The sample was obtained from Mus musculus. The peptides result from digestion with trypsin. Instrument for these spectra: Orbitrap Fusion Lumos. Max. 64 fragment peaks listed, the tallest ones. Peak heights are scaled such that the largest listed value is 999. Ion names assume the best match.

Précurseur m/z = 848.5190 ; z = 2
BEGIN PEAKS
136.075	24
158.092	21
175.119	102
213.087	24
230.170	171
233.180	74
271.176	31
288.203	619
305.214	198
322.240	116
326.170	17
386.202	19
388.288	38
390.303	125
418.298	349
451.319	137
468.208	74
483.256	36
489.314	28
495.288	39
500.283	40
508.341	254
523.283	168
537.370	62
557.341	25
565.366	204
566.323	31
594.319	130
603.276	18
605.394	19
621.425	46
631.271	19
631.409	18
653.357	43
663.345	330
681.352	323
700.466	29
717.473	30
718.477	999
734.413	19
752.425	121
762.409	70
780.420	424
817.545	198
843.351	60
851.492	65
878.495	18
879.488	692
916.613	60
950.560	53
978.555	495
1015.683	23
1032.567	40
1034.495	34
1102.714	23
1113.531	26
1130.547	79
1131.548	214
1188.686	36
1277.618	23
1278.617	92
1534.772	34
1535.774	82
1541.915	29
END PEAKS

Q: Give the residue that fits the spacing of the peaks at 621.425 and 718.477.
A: The spacing of 97.052 matches proline (P), whose residue mass is 97.053.

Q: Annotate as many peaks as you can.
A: 305.214 intact tag, 451.319 y1+, 495.288 a1+, 508.341 y2+, 523.283 b1+, 566.323 a2+, 594.319 b2+, 621.425 y3+, 653.357 a3+, 663.345 b3-H2O+, 681.352 b3+, 700.466 y4-H2O+, 718.477 y4+, 752.425 a4+, 762.409 b4-H2O+, 780.420 b4+, 817.545 y5+, 851.492 a5+, 879.488 b5+, 916.613 y6+, 950.560 a6+, 978.555 b6+, 1015.683 y7+, 1102.714 y8+, 1188.686 b8+

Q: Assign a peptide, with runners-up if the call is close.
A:
1) (tmtpro)-W(diox)ASVVVPLGK(tmtpro) | 90%

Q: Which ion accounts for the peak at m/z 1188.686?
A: The ion b8+ accounts for m/z 1188.686: the first 8 residues (WASVVVPL), charge 1+.

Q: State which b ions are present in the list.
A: b1, b2, b3, b4, b5, b6 and b8.

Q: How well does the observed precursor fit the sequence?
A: Error +1.1 ppm vs. calculated m/z 848.5181.

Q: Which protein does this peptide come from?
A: H-2 class I histocompatibility antigen, Q10 alpha chain (H2-Q10, P01898), residues 268 to 277 (other genes whose proteins hold it: 26).